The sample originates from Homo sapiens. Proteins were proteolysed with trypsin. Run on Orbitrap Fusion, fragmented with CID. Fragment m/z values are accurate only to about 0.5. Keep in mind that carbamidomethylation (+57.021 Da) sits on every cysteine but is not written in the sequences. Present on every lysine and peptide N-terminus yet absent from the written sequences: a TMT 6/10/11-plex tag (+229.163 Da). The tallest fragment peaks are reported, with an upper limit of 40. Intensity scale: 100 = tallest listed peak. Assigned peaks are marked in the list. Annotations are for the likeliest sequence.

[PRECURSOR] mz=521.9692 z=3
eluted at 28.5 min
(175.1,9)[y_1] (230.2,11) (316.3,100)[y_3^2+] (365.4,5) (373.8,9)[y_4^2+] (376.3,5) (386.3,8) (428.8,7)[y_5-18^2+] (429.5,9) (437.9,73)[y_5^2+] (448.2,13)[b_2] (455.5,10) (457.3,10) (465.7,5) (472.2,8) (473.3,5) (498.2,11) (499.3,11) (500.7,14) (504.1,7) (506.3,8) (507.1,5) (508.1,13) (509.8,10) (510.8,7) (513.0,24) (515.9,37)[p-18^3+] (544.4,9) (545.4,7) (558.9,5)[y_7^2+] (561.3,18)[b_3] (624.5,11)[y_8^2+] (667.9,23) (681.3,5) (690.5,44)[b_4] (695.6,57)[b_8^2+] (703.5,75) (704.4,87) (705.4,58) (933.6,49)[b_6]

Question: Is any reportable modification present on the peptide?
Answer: No, there is none to report.

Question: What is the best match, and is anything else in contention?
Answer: SMIEQDVKR
Confidence in the match: firm

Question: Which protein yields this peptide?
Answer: TBC1 domain family member 5 (TBC1D5, Q92609), residues 161 to 169.

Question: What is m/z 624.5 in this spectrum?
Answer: The ion at m/z 624.5 is y_8^2+, corresponding to the last 8 residues (MIEQDVKR), charge 2+.